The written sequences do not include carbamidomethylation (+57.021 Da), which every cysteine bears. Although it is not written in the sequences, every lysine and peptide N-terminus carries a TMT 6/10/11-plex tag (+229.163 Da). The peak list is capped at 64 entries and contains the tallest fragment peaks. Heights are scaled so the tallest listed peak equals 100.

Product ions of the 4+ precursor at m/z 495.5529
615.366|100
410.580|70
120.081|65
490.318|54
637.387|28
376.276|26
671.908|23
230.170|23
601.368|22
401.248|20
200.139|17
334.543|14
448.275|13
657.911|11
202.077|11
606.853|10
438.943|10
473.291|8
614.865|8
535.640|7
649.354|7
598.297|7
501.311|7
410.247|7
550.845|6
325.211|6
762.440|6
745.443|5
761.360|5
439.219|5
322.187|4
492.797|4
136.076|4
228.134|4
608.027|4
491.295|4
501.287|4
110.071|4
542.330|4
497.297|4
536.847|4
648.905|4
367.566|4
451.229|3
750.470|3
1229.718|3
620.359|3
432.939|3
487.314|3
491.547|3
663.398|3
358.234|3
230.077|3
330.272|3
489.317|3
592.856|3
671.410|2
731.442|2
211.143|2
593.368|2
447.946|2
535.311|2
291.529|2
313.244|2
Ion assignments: 376.28 y1 +K, 490.32 y2 +N, 637.39 y3 +F, 750.47 y4 +I, 291.53 b3+++ +RKE, 501.31 b4++ +E, 334.54 b4+++, 550.85 b5++ +V, 367.57 b5+++, 1229.72 b6 +E, 615.37 b6++, 410.58 b6+++, 671.91 b7++ +I, 448.28 b7+++, 745.44 b8++ +F, 497.30 b8+++, 535.31 b9+++ +N, 473.29 y2-NH3, 620.36 y3-NH3, 492.80 b4-NH3++, 542.33 b5-NH3++, 606.85 b6-NH3++, 663.40 b7-NH3++, 491.30 precursor-NH3++++, 120.08 imm. F, 230.17 cleaved tag, 491.55 precursor-NH3++++ M+1
Top candidate: RKEEVEIFNK [99%]
Mods: only the fixed ones | Chemical formula: C81[13C]12H154N19[15N]3O24 | Mass error: +0.3 ppm | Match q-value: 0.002 | Observed mass: 1978.182 Da

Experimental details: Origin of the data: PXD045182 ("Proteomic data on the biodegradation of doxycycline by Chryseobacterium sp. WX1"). Source species: Chryseobacterium sp. P567. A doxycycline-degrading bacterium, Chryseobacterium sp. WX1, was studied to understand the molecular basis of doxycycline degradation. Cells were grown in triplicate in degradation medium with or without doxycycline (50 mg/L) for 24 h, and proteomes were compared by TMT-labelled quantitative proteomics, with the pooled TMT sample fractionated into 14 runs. Sample conditions: strain: WX1; material: cells; time: 24 h; medium: doxycycline degradation medium. Protein cleavage by trypsin. Run on Orbitrap Exploris 480, fragmented with HCD.